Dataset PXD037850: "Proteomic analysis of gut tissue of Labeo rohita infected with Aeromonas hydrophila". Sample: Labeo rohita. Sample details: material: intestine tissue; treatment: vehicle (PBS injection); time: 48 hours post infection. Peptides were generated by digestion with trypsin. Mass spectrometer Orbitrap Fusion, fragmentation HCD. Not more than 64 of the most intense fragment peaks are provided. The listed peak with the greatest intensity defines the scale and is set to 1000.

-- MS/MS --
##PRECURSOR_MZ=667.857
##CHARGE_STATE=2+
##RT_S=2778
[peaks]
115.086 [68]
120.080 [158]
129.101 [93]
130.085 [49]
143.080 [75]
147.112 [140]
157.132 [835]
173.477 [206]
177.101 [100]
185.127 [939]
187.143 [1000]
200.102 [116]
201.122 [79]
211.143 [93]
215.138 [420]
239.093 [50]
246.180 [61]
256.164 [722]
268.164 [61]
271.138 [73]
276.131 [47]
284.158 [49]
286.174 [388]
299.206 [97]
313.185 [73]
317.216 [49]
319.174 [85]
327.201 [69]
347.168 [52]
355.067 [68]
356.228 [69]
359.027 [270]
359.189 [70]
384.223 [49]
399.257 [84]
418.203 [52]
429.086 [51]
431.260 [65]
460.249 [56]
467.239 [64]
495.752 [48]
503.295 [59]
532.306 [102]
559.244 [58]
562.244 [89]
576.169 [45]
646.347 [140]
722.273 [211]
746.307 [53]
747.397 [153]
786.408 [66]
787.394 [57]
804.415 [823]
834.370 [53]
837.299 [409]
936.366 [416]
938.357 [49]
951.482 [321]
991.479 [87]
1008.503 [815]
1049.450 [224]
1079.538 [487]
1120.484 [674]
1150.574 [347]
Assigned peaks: 115.09 (internal-AA-28) | 120.08 (immonium F) | 129.10 (y1-18) | 130.09 (y1-17) | 143.08 (internal-AA) | 147.11 (y1) | 157.13 (a2) | 185.13 (b2) | 200.10 (internal-AAG) | 246.18 (y2) | 256.16 (b3) | 276.13 (internal-AGF) | 299.21 (y3-18) | 313.19 (internal-LAAG) | 317.22 (y3) | 327.20 (b4) | 347.17 (internal-AAGF) | 356.23 (a5) | 384.22 (b5) | 431.26 (y4) | 467.24 (y9-18(2+)) | 495.75 (y10-18(2+)) | 532.31 (y5) | 646.35 (y6) | 747.40 (y7) | 786.41 (y8-18) | 787.39 (y8-17) | 804.42 (y8) | 951.48 (y9) | 991.48 (y10-17) | 1008.50 (y10) | 1079.54 (y11) | 1150.57 (y12)
Call: ALAAGFGTNTNAVK [high]
Modifications: none
Elemental formula: C58H95N17O19
Share of listed intensity explained: 57%
Bonds covered: 12 of 13
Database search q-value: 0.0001
Protein match: Calpain-2 catalytic subunit-like protein (ROHU_009303, A0A498MZM9)
Protein's organism: Labeo rohita
Observed mass: 1333.699 Da
Order taken from the database: A1-L2
Probably mixed in: TIALVDC(cam)GNEDK (2+), giving 215.14 (b2) | 286.17 (b3) | 399.26 (b4) | 562.24 (y5) | 722.27 (y6) | 837.30 (y7) | 936.37 (y8) | 1049.45 (y9) | 1120.48 (y10)